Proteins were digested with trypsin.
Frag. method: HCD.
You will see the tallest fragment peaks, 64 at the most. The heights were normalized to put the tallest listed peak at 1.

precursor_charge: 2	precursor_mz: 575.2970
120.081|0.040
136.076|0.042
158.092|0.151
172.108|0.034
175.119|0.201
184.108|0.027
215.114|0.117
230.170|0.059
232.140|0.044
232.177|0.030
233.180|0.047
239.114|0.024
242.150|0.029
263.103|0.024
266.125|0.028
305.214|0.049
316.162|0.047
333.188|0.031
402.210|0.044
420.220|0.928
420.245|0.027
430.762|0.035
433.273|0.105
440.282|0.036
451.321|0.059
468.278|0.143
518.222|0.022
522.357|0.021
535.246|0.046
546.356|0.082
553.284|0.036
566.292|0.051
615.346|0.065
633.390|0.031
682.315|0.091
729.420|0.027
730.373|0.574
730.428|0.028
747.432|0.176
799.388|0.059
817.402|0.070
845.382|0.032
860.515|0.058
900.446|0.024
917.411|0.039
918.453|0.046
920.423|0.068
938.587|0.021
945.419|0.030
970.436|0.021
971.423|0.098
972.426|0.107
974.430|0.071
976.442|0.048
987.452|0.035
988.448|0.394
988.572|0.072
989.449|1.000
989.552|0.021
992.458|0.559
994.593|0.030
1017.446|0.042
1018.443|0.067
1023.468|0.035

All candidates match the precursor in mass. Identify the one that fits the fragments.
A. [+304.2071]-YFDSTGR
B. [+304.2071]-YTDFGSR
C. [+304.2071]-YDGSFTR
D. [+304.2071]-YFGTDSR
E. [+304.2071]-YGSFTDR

[+304.2071]-YFDSTGR, listed as A.

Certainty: confident
Identified fragments: {"120.081": "immonium F", "136.076": "immonium Y", "158.092": "y1-17", "175.119": "y1", "215.114": "y2-17", "232.140": "y2", "263.103": "internal FD", "305.214": "whole tag", "316.162": "y3-17", "333.188": "y3", "402.210": "y4-18", "420.220": "y4", "440.282": "a1", "468.278": "b1", "518.222": "y5-17", "535.246": "y5", "566.292": "p-18(2+)", "615.346": "b2", "682.315": "y6", "730.373": "b3", "799.388": "b4-18", "817.402": "b4", "900.446": "b5-18", "918.453": "b5"}